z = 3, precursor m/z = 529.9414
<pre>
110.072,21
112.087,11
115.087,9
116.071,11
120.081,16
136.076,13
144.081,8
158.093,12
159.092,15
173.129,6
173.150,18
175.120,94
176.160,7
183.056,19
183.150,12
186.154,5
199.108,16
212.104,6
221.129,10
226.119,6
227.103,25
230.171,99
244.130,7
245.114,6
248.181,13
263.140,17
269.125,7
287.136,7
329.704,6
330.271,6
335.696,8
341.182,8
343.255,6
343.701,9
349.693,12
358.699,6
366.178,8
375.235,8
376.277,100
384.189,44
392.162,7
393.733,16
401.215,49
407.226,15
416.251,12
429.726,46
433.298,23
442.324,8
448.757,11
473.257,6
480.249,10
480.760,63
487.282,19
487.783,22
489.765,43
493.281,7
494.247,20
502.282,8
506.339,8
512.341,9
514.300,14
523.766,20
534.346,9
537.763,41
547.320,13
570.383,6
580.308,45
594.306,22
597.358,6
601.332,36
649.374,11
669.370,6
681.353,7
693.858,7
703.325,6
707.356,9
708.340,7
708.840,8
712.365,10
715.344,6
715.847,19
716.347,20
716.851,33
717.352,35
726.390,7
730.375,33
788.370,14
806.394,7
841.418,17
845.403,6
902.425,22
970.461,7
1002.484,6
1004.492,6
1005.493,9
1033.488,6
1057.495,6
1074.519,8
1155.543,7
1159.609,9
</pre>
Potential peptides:
#1 (tmt)-WNRGN(deam)ESLPER (99%)
Mods: a TMT 6/10/11-plex tag on the N-terminus and deamidation on N5 | Chemical formula: C65[13C]4H107N20[15N]O22 | Precursor mass error: +1.2 ppm | Matched intensity: 40% | Measured neutral mass: 1586.802 Da
Peak identities: {"112.087": "Imm-R-NH3", "158.093": "y1-NH3", "159.092": "Imm-W", "175.120": "y1", "230.171": "cleaved tag", "287.136": "y2-NH3", "343.701": "b3^2", "384.189": "y3-NH3", "401.215": "y3", "416.251": "b1", "429.726": "b5^2", "494.247": "b6^2", "514.300": "y4", "537.763": "b7^2", "594.306": "b8^2", "601.332": "y5", "669.370": "b3-NH3", "707.356": "b10^2", "712.365": "y6-H2O", "726.390": "b4-NH3", "730.375": "y6", "841.418": "b5-NH3", "845.403": "y7", "902.425": "y8", "970.461": "b6-NH3", "1057.495": "b7-NH3", "1074.519": "b7", "1155.543": "y10-NH3"}

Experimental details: Derived from Mus musculus.